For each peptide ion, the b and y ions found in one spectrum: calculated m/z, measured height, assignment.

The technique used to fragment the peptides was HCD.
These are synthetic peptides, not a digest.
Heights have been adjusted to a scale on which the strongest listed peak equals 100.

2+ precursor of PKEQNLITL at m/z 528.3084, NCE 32
132.1019(27%) = y1;
226.1550(9%) = b2;
233.1496(100%) = y2;
299.1532(2%) = b5++;
346.2336(1%) = y3;
355.1976(4%) = b3;
355.6952(14%) = b6++;
412.2372(2%) = b7++;
462.7611(5%) = b8++;
483.2562(5%) = b4;
597.2991(11%) = b5;
710.3832(64%) = b6;
823.4672(51%) = b7;
924.5149(8%) = b8;
958.5568(1%) = y8

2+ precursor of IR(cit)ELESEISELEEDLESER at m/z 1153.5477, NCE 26
175.1190(9%) = y1;
271.1765(32%) = b2;
304.1616(5%) = y2;
391.1936(26%) = y3;
400.2191(35%) = b3;
513.3031(15%) = b4;
520.2361(19%) = y4;
633.3203(13%) = y5;
642.3457(18%) = b5;
729.3777(4%) = b6;
748.3472(18%) = y6;
858.4203(17%) = b7;
877.3898(29%) = y7;
953.9418(1%) = y16++;
971.5044(19%) = b8;
1006.4324(48%) = y8;
1018.4631(2%) = y17++;
1058.5364(5%) = b9;
1097.0057(4%) = y18++;
1119.5165(42%) = y9;
1187.5790(6%) = b10;
1248.5590(24%) = y10;
1300.6631(6%) = b11;
1335.5911(100%) = y11;
1429.7057(4%) = b12;
1448.6750(34%) = y12;
1577.7177(13%) = y13;
1664.7498(26%) = y14;
1793.7924(9%) = y15;
1906.8763(5%) = y16

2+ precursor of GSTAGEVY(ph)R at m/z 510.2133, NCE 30
145.0608(2%) = b2;
175.1190(10%) = y1;
246.1084(5%) = b3;
317.1456(2%) = b4;
387.6628(2%) = y6++;
418.1486(15%) = y2;
438.1866(2%) = y7++;
517.2170(27%) = y3;
646.2596(11%) = y4;
703.2811(100%) = y5;
774.3182(42%) = y6;
875.3658(5%) = y7

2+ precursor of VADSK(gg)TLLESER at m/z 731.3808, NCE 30
171.1128(15%) = b2;
175.1190(18%) = y1;
286.1397(17%) = b3;
304.1616(8%) = y2;
373.1718(4%) = b4;
391.1936(34%) = y3;
520.2361(45%) = y4;
545.2986(14%) = y8++;
579.8037(9%) = b10++;
588.8146(20%) = y9++;
615.3097(10%) = b5;
633.3203(51%) = y5;
646.3281(14%) = y10++;
681.8466(15%) = y11++;
716.3574(6%) = b6;
746.4043(50%) = y6;
829.4414(14%) = b7;
847.4520(100%) = y7;
942.5255(5%) = b8;
1089.5898(20%) = y8;
1176.6219(17%) = y9;
1291.6488(21%) = y10